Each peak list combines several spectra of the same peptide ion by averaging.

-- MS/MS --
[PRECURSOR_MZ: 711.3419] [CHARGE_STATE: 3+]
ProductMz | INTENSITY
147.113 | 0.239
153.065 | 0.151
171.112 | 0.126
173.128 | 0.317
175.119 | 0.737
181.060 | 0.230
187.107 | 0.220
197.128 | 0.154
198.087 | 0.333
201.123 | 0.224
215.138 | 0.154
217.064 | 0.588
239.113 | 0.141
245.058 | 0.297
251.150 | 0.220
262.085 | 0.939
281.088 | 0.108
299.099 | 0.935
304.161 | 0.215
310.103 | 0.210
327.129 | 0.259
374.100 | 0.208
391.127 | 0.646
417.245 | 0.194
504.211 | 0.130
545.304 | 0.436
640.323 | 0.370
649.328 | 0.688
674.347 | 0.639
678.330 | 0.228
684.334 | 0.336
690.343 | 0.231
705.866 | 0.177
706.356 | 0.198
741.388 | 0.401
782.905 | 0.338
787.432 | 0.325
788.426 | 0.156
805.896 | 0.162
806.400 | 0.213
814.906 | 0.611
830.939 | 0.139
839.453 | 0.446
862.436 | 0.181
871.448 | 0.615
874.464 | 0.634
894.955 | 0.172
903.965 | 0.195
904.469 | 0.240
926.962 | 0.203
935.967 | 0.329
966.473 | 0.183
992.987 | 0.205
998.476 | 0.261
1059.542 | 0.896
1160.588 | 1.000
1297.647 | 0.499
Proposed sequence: M(ox)NELM(ox)ALHTGQSLEQIER (confidence 0.99)
Molecular formula: C87H146N26O32S2
Theoretical neutral mass: 2131.0038 Da
Cleavages seen: 16 of 17
Protein's organism: Escherichia coli
Order not shown by the fragments: G10-Q11
Annotated peaks: 173.128: int. SL-CO, 175.119: y1, 198.087: b2-CH4SO, 201.123: int. SL, 239.113: int. HT, 245.058: b2-NH3, 251.150: int. LH, 262.085: b2, 304.161: y2, 327.129: b3-CH4SO, 374.100: b3-NH3, 391.127: b3, 417.245: y3, 504.211: b4, 545.304: y4, 640.323: y11-H2O++, 649.328: y11++, 674.347: y5, 705.866: y12++, 706.356: y12++ M+1, 741.388: y13++, 782.905: y14-CH4SO++, 787.432: y6, 788.426: y6 M+1, 805.896: y14-H2O++, 806.400: y14-NH3++, 814.906: y14++, 839.453: y15-CH4SO++, 862.436: y15-H2O++, 871.448: y15++, 874.464: y7, 903.965: y16-CH4SO++, 904.469: y16-CH4SO++ M+1, 926.962: y16-H2O++, 935.967: y16++, 992.987: y17++, 1059.542: y9, 1160.588: y10, 1297.647: y11

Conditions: Species of origin: Escherichia coli. Ion dissociation was performed by HCD.